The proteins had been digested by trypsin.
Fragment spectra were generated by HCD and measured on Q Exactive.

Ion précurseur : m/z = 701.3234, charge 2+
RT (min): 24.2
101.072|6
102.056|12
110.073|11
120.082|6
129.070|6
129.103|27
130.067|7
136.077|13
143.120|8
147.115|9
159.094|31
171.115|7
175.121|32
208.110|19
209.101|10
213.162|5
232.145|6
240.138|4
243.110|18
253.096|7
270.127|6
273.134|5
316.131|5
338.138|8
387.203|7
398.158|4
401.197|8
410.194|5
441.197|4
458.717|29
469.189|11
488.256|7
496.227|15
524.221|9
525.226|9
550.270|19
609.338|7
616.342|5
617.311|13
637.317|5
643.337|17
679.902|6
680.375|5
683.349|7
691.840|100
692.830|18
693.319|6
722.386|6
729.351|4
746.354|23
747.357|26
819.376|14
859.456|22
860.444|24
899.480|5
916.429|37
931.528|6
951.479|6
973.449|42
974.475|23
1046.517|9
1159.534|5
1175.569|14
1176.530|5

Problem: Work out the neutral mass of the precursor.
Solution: The m/z less the proton mass (1.00728), all multiplied by 2, is 1400.632 Da.

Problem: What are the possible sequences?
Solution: {"AGNWGPPGDYPDR": "near certain"}

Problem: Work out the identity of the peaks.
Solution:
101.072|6 a2
102.056|12 ?
110.073|11 ?
120.082|6 ?
129.070|6 b2
129.103|27 ?
130.067|7 ?
136.077|13 immonium Y
143.120|8 ?
147.115|9 ?
159.094|31 immonium W
171.115|7 ?
175.121|32 y1
208.110|19 ?
209.101|10 ?
213.162|5 ?
232.145|6 ?
240.138|4 ?
243.110|18 b3
253.096|7 ?
270.127|6 ?
273.134|5 ?
316.131|5 ?
338.138|8 ?
387.203|7 y3
398.158|4 ?
401.197|8 ?
410.194|5 y7++
441.197|4 ?
458.717|29 y8++
469.189|11 b5-NH3
488.256|7 ?
496.227|15 ?
524.221|9 ?
525.226|9 ?
550.270|19 y4
609.338|7 ?
616.342|5 ?
617.311|13 ?
637.317|5 ?
643.337|17 ?
679.902|6 ?
680.375|5 ?
683.349|7 ?
691.840|100 ?
692.830|18 ?
693.319|6 ?
722.386|6 ?
729.351|4 ?
746.354|23 ?
747.357|26 ?
819.376|14 y7
859.456|22 ?
860.444|24 ?
899.480|5 ?
916.429|37 y8
931.528|6 ?
951.479|6 ?
973.449|42 y9
974.475|23 ?
1046.517|9 ?
1159.534|5 y10
1175.569|14 ?
1176.530|5 ?

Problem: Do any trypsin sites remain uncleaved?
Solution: Missed cleavages: none.

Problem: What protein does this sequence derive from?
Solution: Protein PRRC2A (PRRC2A, P48634), residues 420 to 432.